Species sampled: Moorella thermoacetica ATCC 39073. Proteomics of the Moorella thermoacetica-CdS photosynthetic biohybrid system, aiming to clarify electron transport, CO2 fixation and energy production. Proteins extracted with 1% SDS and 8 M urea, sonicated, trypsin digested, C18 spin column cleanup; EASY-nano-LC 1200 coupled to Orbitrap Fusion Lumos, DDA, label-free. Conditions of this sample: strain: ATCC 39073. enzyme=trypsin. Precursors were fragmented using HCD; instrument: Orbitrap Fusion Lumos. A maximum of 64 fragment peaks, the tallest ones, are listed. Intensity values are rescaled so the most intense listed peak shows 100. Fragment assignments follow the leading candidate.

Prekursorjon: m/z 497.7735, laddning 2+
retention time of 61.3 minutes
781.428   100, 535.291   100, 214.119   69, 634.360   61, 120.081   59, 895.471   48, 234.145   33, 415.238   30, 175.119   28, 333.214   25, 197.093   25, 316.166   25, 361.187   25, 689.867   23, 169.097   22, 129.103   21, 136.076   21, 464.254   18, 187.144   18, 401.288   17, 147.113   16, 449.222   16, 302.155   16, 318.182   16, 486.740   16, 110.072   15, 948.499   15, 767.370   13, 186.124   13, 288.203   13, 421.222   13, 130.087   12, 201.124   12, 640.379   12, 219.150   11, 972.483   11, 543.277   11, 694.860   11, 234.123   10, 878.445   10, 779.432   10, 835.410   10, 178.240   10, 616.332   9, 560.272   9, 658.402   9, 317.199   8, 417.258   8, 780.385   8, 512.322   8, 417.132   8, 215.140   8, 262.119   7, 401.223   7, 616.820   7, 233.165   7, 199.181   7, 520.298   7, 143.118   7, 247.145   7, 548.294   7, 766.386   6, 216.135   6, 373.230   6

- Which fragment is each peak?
  * 147.113 = y1 +K
* 234.145 = y2 +S
* 333.214 = y3 +V
* 464.254 = y4 +M
* 535.291 = y5 +A
* 634.360 = y6 +V
* 781.428 = y7 +F
* 895.471 = y8 +N
* 214.119 = b2 +VN
* 361.187 = b3 +F
* 129.103 = y1-H2O
* 130.087 = y1-NH3
* 216.135 = y2-H2O
* 878.445 = y8-NH3
* 197.093 = b2-NH3
* 186.124 = a2
* 219.150 = int. FV-CO
* 234.123 = int. NF-CO
* 247.145 = int. FV
* 262.119 = int. NF
* 302.155 = int. VAM
* 318.182 = int. FVA
* 401.223 = int. VAMV
* 449.222 = int. FVAM
* 120.081 = immonium F

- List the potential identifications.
  VNFVAMVSK
Reliability: 0.99
Close rivals: none found

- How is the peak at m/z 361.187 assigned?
  The ion observed at m/z 361.187 is b3. It represents the first 3 residues (VNF), charge 1+.

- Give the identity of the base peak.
  Ion y7 is the peak at m/z 781.428: the last 7 residues (FVAMVSK), charge 1+.